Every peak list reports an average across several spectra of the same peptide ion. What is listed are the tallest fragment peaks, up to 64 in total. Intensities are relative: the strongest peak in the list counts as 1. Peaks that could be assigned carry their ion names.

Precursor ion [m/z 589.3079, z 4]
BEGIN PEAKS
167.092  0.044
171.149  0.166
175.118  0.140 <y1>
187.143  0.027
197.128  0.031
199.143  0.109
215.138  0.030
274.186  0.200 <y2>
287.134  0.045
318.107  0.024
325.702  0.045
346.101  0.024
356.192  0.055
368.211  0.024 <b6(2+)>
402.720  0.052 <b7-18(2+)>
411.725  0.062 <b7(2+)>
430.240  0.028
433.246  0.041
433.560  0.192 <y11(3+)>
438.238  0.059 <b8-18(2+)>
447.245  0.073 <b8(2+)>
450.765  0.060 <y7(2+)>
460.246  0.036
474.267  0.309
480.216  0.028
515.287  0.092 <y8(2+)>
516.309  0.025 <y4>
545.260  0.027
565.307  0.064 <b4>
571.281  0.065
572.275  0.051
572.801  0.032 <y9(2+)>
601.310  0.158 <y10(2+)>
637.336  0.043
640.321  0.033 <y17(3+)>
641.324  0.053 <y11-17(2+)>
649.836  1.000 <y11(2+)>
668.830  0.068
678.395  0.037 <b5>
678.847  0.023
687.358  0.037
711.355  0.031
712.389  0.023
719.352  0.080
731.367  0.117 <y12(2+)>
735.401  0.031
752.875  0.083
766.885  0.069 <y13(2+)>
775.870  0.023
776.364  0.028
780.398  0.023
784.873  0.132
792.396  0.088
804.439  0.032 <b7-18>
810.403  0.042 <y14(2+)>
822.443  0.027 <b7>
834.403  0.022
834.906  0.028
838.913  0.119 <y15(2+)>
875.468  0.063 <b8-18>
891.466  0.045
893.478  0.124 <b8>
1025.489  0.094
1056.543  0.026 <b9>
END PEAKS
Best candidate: [+57.0215]-IKHEIGSAYPGDEVREIEVR - leaning, 80% / IKH[+57.0215]EIGSAYPGDEVREIEVR - doubtful, 15%
The fragments leave the site open.

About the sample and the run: Sample species: Escherichia coli. The spectra were recorded with HCD fragmentation.